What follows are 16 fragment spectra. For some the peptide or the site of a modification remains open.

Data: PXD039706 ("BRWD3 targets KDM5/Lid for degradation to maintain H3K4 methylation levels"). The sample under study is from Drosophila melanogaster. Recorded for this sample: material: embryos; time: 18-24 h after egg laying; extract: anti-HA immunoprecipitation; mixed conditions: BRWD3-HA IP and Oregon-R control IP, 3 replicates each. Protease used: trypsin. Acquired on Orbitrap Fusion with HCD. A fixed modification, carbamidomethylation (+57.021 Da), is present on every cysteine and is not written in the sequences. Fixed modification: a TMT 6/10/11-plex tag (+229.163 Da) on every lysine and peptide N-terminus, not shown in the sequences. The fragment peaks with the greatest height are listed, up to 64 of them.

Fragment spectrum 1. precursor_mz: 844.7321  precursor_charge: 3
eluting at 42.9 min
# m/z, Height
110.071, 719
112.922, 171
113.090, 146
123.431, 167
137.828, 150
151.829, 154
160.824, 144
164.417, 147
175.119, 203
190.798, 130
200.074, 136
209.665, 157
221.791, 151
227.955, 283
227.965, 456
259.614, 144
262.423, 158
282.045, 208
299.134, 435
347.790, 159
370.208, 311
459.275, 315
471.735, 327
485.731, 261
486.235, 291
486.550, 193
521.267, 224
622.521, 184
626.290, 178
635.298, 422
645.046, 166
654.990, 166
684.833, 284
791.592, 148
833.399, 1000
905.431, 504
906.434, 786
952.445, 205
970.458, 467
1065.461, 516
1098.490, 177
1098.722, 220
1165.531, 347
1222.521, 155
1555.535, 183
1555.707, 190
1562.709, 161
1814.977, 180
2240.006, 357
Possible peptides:
  TQVCDHPSN[Deamidated]VVCPSAESASTR (confidence 80%)
  TQVCDHPSNVVCPSAESASTR at M+1 (confidence 10%)
The extra dalton could be deamidation or an isotope peak.
Fragment annotation, taking the likeliest candidate: 110.071 -> immonium H, 175.119 -> y1+, 459.275 -> b2+, 485.731 -> b6++, 486.235 -> b6++ isotope, 521.267 -> y5+, 626.290 -> b9-H2O++, 833.399 -> b5+, 905.431 -> y9+, 952.445 -> b6-H2O+, 970.458 -> b6+, 1065.461 -> y10+, 1562.709 -> y15+

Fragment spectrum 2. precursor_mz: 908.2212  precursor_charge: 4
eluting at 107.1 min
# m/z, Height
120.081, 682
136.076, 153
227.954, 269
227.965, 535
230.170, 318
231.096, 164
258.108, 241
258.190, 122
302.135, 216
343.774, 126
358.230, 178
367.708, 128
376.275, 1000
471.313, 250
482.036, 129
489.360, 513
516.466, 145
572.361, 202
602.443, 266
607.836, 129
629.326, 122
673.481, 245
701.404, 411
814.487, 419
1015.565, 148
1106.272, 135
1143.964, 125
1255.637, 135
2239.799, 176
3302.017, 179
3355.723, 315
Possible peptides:
  QITELSNSN[Deamidated]GELFADFETEQELTEALLK at M+1 (confidence 65%)
  QITELSNSNGELFADFETEQELTEALLK at M+2 (confidence 20%)
  other (confidence 15%)
The extra dalton could be deamidation or an isotope peak.
Fragment annotation, taking the likeliest candidate: 120.081 -> immonium F, 230.170 -> whole tag, 231.096 -> int TE, 258.108 -> int EQ, 302.135 -> int TEA, 358.230 -> b1+, 376.275 -> y1+, 471.313 -> b2+, 489.360 -> y2+, 572.361 -> b3+, 602.443 -> y3+, 673.481 -> y4+, 701.404 -> b4+, 814.487 -> b5+, 1015.565 -> b7+

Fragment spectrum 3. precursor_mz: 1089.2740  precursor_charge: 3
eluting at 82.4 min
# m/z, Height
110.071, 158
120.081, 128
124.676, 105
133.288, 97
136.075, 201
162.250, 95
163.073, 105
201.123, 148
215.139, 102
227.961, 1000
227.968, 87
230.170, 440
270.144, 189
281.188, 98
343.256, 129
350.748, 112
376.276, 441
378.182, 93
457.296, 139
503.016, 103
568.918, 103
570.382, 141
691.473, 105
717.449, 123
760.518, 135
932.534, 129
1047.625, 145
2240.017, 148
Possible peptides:
  NIIFTNAINGQPATIQYQTADGTILK at M+2 (confidence 75%)
  NIIFTNAIN[Deamidated]GQPATIQYQTADGTILK at M+1 (confidence 10%)
The extra dalton could be deamidation or an isotope peak.
Fragment annotation, taking the likeliest candidate: 120.081 -> immonium F, 136.075 -> immonium Y, 230.170 -> whole tag, 270.144 -> int PAT, 376.276 -> y1+, 457.296 -> b2+, 570.382 -> b3+, 717.449 -> b4+, 760.518 -> y5+, 932.534 -> b6+, 1047.625 -> y8+

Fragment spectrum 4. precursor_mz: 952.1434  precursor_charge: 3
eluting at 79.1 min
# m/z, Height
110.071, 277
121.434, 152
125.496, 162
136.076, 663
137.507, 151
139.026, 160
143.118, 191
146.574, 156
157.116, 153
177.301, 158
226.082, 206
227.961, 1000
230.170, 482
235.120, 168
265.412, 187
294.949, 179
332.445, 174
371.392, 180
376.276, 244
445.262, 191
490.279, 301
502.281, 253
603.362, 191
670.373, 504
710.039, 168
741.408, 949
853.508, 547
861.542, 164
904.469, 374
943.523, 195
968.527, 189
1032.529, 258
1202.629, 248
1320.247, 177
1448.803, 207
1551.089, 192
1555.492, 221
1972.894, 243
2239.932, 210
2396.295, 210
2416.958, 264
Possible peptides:
  NTGPAAYQNQTGGYAYDHIIALMR (confidence 90%)
Fragment annotation: 110.071 -> immonium H, 136.076 -> immonium Y, 230.170 -> whole tag, 445.262 -> b2+, 490.279 -> y4+, 502.281 -> b3+, 603.362 -> y5+, 670.373 -> b5+, 741.408 -> b6+, 853.508 -> y7+, 904.469 -> b7+, 968.527 -> y8+, 1032.529 -> b8+, 1202.629 -> y10+

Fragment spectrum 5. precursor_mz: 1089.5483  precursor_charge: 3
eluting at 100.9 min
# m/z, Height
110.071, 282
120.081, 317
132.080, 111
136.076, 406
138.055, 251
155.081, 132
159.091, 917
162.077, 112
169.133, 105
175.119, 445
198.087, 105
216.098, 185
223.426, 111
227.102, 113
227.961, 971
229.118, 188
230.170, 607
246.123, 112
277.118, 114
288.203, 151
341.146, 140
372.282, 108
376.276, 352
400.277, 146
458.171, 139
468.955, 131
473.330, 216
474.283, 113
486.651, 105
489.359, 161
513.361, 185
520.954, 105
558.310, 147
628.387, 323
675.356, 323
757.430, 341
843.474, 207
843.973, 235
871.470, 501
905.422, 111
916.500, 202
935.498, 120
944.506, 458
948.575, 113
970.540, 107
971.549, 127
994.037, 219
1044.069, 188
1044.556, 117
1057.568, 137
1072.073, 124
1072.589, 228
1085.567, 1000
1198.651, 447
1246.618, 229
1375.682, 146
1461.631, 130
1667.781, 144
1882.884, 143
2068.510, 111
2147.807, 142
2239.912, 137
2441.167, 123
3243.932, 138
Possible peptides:
  GILDENVDLWSQYEQ[Deamidated]SNEQISNWLR (confidence 70%)
  GILDENVDLWSQYEQSNEQISNWLR at M+1 (confidence 15%)
  other (confidence 15%)
The extra dalton could be deamidation or an isotope peak.
Fragment annotation, taking the likeliest candidate: 136.076 -> immonium Y, 159.091 -> immonium W, 175.119 -> y1+, 198.087 -> int SQ-H2O, 216.098 -> int SQ, 229.118 -> int LD, 230.170 -> whole tag, 288.203 -> y2+, 372.282 -> a2+, 400.277 -> b2+, 474.283 -> y3+, 513.361 -> b3+, 628.387 -> b4+, 675.356 -> y5+, 757.430 -> b5+, 843.474 -> a6+, 871.470 -> b6+, 916.500 -> y7+, 970.540 -> b7+, 971.549 -> b7+ isotope, 1057.568 -> a8+, 1085.567 -> b8+, 1198.651 -> b9+, 1246.618 -> y10+, 1667.781 -> y13+

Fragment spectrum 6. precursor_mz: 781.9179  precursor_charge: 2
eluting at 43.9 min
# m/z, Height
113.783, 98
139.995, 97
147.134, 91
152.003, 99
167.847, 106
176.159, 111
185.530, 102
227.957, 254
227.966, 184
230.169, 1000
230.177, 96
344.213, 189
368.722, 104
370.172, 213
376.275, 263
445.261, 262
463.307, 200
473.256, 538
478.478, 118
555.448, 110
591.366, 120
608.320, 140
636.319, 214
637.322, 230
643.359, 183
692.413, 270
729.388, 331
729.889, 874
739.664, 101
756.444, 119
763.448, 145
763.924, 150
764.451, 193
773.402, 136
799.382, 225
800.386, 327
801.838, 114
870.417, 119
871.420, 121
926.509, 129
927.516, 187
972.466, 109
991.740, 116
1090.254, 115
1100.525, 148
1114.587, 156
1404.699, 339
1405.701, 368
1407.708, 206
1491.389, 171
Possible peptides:
  NEYYATQSK at M+1 (confidence 99%)
Fragment annotation: 230.169 -> whole tag, 344.213 -> b1+, 376.275 -> y1+, 445.261 -> a2+, 463.307 -> y2+, 473.256 -> b2+, 591.366 -> y3+, 608.320 -> a3+, 636.319 -> b3+, 637.322 -> b3+ isotope, 692.413 -> y4+, 763.448 -> y5+, 764.451 -> y5+ isotope, 799.382 -> b4+, 800.386 -> b4+ isotope, 870.417 -> b5+, 871.420 -> b5+ isotope, 926.509 -> y6+, 927.516 -> y6+ isotope

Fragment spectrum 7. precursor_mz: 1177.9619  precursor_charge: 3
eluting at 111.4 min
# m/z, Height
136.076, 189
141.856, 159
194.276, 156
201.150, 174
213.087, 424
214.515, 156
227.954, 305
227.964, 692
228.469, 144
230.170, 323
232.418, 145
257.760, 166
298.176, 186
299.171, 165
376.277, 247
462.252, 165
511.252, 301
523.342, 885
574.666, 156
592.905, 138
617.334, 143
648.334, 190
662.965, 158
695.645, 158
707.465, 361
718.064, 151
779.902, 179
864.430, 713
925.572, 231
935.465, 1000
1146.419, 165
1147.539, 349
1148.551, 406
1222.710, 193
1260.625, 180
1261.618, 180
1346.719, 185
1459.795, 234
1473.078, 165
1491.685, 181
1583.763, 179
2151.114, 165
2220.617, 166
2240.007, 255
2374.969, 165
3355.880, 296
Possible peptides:
  LENYDAPDIANIAISNQLYEEAFAIFK at M+1 (confidence 85%)
  other (confidence 15%)
Fragment annotation: 136.076 -> immonium Y, 230.170 -> whole tag, 299.171 -> int IAN, 376.277 -> y1+, 511.252 -> int PDIAN, 523.342 -> y2+, 707.465 -> y4+, 864.430 -> b5+, 925.572 -> y6+, 935.465 -> b6+, 1147.539 -> b8+, 1148.551 -> b8+ isotope, 1260.625 -> b9+, 1261.618 -> b9+ isotope, 1346.719 -> y9+, 1459.795 -> y10+

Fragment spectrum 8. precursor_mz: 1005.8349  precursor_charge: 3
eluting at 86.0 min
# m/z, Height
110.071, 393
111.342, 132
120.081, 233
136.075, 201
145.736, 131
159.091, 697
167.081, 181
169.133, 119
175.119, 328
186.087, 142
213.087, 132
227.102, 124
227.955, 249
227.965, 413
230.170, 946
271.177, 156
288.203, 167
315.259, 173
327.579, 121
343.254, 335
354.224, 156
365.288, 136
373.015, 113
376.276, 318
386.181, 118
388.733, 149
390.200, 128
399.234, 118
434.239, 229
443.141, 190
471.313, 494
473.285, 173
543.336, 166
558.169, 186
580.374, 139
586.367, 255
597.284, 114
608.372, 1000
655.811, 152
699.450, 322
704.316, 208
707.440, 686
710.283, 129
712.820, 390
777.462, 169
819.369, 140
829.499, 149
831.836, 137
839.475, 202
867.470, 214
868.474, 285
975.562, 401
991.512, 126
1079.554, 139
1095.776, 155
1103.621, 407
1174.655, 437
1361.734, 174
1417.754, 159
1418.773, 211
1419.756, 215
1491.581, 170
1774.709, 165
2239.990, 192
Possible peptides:
  IQHVCPDDDDATGWAQFEILGQIR at M+2 (confidence 90%)
Fragment annotation: 110.071 -> immonium H, 120.081 -> immonium F, 159.091 -> immonium W, 175.119 -> y1+, 186.087 -> int GQ, 213.087 -> int PD, 230.170 -> whole tag, 271.177 -> y2-NH3+, 288.203 -> y2+, 315.259 -> a1+, 343.254 -> b1+, 354.224 -> b4++, 386.181 -> int WAQ, 390.200 -> int FEI, 399.234 -> y3-NH3+, 434.239 -> b5++, 443.141 -> int PDDD, 471.313 -> b2+, 473.285 -> y4+, 558.169 -> int PDDDD, 580.374 -> a3+, 586.367 -> y5+, 608.372 -> b3+, 699.450 -> y6+, 707.440 -> b4+, 712.820 -> b10++, 839.475 -> a5+, 867.470 -> b5+, 868.474 -> b5+ isotope, 975.562 -> y8+, 1079.554 -> b7+, 1103.621 -> y9+, 1174.655 -> y10+, 1417.754 -> y12+

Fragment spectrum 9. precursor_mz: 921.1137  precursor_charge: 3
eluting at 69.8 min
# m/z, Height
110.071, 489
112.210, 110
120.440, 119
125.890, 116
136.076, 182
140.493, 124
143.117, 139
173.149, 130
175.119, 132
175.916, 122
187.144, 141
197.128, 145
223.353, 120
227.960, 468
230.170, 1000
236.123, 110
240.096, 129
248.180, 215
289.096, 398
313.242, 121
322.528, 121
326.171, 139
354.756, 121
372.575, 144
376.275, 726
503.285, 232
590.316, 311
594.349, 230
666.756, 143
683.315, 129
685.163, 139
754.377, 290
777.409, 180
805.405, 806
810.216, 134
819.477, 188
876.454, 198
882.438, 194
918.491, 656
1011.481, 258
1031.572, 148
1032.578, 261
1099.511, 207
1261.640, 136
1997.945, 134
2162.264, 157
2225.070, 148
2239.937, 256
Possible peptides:
  CLSSQLLGGDCQLSEQCSMK at M+2 (confidence 98%)
Fragment annotation: 230.170 -> whole tag, 376.275 -> y1+, 503.285 -> b2+, 590.316 -> b3+, 594.349 -> y3+, 754.377 -> y4+, 777.409 -> a5+, 805.405 -> b5+, 882.438 -> y5+, 918.491 -> b6+, 1011.481 -> y6+, 1031.572 -> b7+, 1032.578 -> b7+ isotope

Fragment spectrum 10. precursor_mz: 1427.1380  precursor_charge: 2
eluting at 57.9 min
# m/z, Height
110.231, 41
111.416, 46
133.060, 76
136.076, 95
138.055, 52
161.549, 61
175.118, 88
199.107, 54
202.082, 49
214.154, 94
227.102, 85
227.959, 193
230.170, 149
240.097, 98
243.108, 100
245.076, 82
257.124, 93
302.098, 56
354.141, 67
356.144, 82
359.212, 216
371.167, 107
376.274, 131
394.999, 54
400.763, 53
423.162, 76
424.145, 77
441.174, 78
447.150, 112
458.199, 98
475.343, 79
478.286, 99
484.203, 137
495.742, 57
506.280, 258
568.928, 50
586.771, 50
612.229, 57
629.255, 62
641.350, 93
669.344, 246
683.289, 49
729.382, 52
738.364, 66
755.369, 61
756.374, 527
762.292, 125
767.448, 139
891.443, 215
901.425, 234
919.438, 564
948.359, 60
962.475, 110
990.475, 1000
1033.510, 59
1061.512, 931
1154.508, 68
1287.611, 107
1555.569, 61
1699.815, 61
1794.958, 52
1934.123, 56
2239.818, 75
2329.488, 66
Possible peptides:
  EFYSYAAPEEQYDEGASNQQIAN (confidence 90%)
Fragment annotation: 133.060 -> y1+, 136.076 -> immonium Y, 199.107 -> int PE-CO, 202.082 -> int SN, 227.102 -> int PE, 230.170 -> whole tag, 243.108 -> int NQ, 245.076 -> int DE, 257.124 -> int QQ, 302.098 -> int DEG, 356.144 -> int PEE, 359.212 -> b1+, 371.167 -> int NQQ, 458.199 -> int SNQQ, 478.286 -> a2+, 484.203 -> int PEEQ, 506.280 -> b2+, 641.350 -> a3+, 669.344 -> b3+, 738.364 -> b4-H2O+, 756.374 -> b4+, 762.292 -> int PEEQYD, 891.443 -> a5+, 901.425 -> b5-H2O+, 919.438 -> b5+, 962.475 -> a6+, 990.475 -> b6+, 1061.512 -> b7+, 1287.611 -> b9+

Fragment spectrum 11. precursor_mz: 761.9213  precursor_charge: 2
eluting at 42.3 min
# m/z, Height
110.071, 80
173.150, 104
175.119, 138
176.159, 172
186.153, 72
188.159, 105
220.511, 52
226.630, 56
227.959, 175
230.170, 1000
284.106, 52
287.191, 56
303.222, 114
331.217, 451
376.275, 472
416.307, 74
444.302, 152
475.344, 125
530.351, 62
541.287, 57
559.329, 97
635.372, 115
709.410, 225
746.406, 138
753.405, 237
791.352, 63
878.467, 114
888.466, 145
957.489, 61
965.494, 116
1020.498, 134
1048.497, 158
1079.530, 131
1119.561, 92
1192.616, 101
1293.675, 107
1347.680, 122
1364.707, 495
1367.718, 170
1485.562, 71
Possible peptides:
  TINSN[Deamidated]QCVK (confidence 40%)
  TINSNQ[Deamidated]CVK (confidence 30%)
  TIN[Deamidated]SNQCVK (confidence 30%)
The site of the modification is ambiguous.
Fragment annotation, taking the likeliest candidate: 230.170 -> whole tag, 303.222 -> a1+, 331.217 -> b1+, 376.275 -> y1+, 416.307 -> a2+, 444.302 -> b2+, 475.344 -> y2+, 530.351 -> a3+, 635.372 -> y3+, 746.406 -> y4-NH3+, 753.405 -> p-NH3++, 878.467 -> y5+, 888.466 -> b6+, 965.494 -> y6+, 1020.498 -> a7+, 1048.497 -> b7+, 1079.530 -> y7+, 1192.616 -> y8+

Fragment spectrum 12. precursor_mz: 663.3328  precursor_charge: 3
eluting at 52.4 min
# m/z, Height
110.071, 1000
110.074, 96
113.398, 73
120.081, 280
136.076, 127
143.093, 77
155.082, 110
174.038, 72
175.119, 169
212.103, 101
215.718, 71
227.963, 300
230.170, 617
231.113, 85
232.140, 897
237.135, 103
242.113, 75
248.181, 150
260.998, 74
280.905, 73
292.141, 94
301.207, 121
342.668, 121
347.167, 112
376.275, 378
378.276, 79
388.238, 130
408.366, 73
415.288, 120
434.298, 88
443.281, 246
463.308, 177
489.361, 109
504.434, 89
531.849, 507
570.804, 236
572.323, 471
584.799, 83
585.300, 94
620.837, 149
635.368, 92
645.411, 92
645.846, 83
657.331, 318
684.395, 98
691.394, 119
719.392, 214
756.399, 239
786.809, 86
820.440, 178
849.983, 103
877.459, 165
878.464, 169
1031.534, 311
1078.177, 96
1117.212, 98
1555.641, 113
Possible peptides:
  GGVEFTGPGHVM[Oxidation]NLN[Deamidated]GR (confidence 90%)
Fragment annotation: 110.071 -> immonium H, 120.081 -> immonium F, 155.082 -> int GP, 175.119 -> y1+, 212.103 -> int GPG, 230.170 -> whole tag, 232.140 -> y2+, 237.135 -> int HV, 292.141 -> int PGH, 347.167 -> y3+, 415.288 -> a3+, 443.281 -> b3+, 572.323 -> b4+, 584.799 -> b10++, 585.300 -> b10++ isotope, 657.331 -> p-H2O+++, 691.394 -> a5+, 719.392 -> b5+, 756.399 -> y7-CH4SO+, 820.440 -> b6+, 877.459 -> b7+, 878.464 -> b7+ isotope, 1031.534 -> b9+

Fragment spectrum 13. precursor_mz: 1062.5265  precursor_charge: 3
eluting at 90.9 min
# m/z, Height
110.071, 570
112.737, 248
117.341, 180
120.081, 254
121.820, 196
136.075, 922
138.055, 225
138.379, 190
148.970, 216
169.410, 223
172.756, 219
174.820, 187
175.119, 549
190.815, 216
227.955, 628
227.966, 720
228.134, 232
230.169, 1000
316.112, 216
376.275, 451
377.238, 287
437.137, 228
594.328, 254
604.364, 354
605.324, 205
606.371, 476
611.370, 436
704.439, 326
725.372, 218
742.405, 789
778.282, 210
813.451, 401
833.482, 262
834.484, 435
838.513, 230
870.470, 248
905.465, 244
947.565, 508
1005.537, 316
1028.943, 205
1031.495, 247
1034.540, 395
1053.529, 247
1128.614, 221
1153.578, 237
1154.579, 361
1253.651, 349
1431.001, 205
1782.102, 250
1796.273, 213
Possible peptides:
  GPQVMAGYLNNDEANQVTFYPGNWLR at M+2 (confidence 85%)
  other (confidence 15%)
Fragment annotation: 120.081 -> immonium F, 136.075 -> immonium Y, 175.119 -> y1+, 230.169 -> whole tag, 316.112 -> int DEA, 611.370 -> b4+, 742.405 -> b5+, 813.451 -> b6+, 870.470 -> b7+, 905.465 -> y7+, 1128.614 -> b9-H2O+, 1153.578 -> y9+, 1154.579 -> y9+ isotope

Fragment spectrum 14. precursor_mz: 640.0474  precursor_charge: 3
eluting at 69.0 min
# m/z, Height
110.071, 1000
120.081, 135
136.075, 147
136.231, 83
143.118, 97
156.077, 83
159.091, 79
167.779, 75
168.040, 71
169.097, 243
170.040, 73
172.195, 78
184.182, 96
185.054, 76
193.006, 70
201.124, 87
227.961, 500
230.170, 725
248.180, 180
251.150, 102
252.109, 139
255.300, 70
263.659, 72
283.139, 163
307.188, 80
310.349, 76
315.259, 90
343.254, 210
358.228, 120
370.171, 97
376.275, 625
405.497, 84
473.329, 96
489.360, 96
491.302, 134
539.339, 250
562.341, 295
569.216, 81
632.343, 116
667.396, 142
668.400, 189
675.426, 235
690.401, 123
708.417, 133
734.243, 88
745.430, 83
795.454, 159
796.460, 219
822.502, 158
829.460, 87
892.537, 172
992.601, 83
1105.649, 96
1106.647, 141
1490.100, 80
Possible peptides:
  LTYTLAVNHLADK at M+1 (confidence 99%)
Fragment annotation: 110.071 -> immonium H, 136.075 -> immonium Y, 230.170 -> whole tag, 315.259 -> a1+, 343.254 -> b1+, 376.275 -> y1+, 491.302 -> y2+, 562.341 -> y3+, 675.426 -> y4+, 690.401 -> b4-H2O+, 708.417 -> b4+, 795.454 -> y5-NH3+, 796.460 -> y5-NH3+ isotope, 892.537 -> b6+, 1105.649 -> b8+, 1106.647 -> b8+ isotope

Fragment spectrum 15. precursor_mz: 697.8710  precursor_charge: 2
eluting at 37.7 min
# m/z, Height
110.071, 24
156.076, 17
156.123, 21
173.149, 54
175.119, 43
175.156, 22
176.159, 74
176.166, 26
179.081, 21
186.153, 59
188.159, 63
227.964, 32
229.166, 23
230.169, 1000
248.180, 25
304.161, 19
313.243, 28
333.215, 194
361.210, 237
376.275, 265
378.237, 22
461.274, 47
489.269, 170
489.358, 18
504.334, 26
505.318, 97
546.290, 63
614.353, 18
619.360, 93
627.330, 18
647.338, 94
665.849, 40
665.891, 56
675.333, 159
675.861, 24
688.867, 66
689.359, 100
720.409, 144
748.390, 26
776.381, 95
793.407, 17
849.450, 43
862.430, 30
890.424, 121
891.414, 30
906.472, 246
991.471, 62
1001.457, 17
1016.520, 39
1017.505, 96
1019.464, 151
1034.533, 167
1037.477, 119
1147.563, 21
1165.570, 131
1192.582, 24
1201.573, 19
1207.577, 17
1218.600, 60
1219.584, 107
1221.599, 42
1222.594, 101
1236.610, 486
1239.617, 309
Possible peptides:
  MQGETNQ[Deamidated]K (confidence 98%)
Fragment annotation: 230.169 -> whole tag, 333.215 -> a1+, 361.210 -> b1+, 376.275 -> y1+, 461.274 -> a2+, 489.269 -> b2+, 505.318 -> y2+, 546.290 -> b3+, 619.360 -> y3+, 647.338 -> a4+, 675.333 -> b4+, 688.867 -> p-H2O++, 689.359 -> p-NH3++, 720.409 -> y4+, 748.390 -> a5+, 776.381 -> b5+, 849.450 -> y5+, 862.430 -> a6+, 890.424 -> b6+, 906.472 -> y6+, 991.471 -> a7+, 1001.457 -> b7-H2O+, 1016.520 -> y7-H2O+, 1017.505 -> y7-NH3+, 1019.464 -> b7+, 1034.533 -> y7+

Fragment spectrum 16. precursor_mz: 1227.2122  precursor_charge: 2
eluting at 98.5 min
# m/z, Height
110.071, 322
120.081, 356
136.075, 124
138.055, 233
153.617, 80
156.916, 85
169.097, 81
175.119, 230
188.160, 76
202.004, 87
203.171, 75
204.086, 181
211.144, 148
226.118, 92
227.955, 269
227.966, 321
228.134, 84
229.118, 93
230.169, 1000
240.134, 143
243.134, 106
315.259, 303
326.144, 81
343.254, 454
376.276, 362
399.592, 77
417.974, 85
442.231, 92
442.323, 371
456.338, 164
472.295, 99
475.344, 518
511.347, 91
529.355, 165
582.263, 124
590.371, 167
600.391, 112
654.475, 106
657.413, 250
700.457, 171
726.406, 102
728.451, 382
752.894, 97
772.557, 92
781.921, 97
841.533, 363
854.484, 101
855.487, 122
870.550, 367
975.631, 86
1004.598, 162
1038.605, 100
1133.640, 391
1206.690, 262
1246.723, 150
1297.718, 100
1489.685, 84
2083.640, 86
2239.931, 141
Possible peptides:
  LVSAGAIYELPAALTYDVK at M+1 (confidence 99%)
Fragment annotation: 136.075 -> immonium Y, 169.097 -> int PA, 211.144 -> int LP, 230.169 -> whole tag, 240.134 -> int PAA, 243.134 -> int EL, 315.259 -> a1+, 343.254 -> b1+, 376.276 -> y1+, 442.323 -> b2+, 475.344 -> y2+, 511.347 -> b3-H2O+, 529.355 -> b3+, 590.371 -> y3+, 600.391 -> b4+, 657.413 -> b5+, 700.457 -> a6+, 728.451 -> b6+, 841.533 -> b7+, 854.484 -> y5+, 855.487 -> y5+ isotope, 1004.598 -> b8+, 1038.605 -> y7+, 1133.640 -> b9+, 1206.690 -> y9+, 1246.723 -> b10+